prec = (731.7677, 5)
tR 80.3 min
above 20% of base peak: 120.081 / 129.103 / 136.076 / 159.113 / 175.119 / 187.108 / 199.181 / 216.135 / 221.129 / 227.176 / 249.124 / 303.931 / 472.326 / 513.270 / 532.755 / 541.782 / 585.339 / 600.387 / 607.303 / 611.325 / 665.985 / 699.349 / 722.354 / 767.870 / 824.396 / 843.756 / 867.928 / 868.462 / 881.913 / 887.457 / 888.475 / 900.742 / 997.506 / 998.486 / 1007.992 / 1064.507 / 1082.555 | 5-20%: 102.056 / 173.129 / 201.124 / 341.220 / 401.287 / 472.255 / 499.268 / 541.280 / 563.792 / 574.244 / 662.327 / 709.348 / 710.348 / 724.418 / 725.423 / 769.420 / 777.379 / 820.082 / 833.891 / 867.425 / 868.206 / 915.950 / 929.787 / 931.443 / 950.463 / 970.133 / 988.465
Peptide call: SVERLPSVEEAEVSKPSPPASKDEDEDFQAILR
P(correct): 0.99
Calculated mass: 3653.8061 Da
Error: -1.1 ppm
Protein match: Ladinin-1 (Lad1, P57016)
Protein positions: 56-88
Species: Mus musculus
Precursor neutral mass: 3653.802 Da
Residues the ladder does not order: S1-V2, E3-R4, P6-S7, E12-K15, P16-S17, P19-D27
Fragment matches:
m/z 175.119: y1 +R
m/z 401.287: y3 +IL
m/z 472.326: y4 +A
m/z 600.387: y5 +Q
m/z 867.425: y15 2+
m/z 915.950: y16 2+ +P
m/z 1007.992: y18 2+ +PS
m/z 820.082: y22 3+
m/z 843.756: y23 3+ +A
m/z 929.787: y25 3+ +EE
m/z 187.108: b2 +SV
m/z 472.255: b4 +ER
m/z 585.339: b5 +L
m/z 769.420: b7 +PS
m/z 499.268: b9 2+ +VE
m/z 563.792: b10 2+ +E
m/z 970.133: b27 3+
m/z 950.463: y17-H2O 2+
m/z 159.113: a2
m/z 102.056: immonium E
m/z 120.081: immonium F
m/z 867.928: y15 2+ iso1

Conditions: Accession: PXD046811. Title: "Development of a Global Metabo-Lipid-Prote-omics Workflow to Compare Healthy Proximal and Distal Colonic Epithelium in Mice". The material is from Mus musculus. Recorded for this sample: genotype: wild type; health: healthy. Digestion of the proteins employed trypsin. Mass spectrometer: Q Exactive HF-X. Fragmentation method: HCD.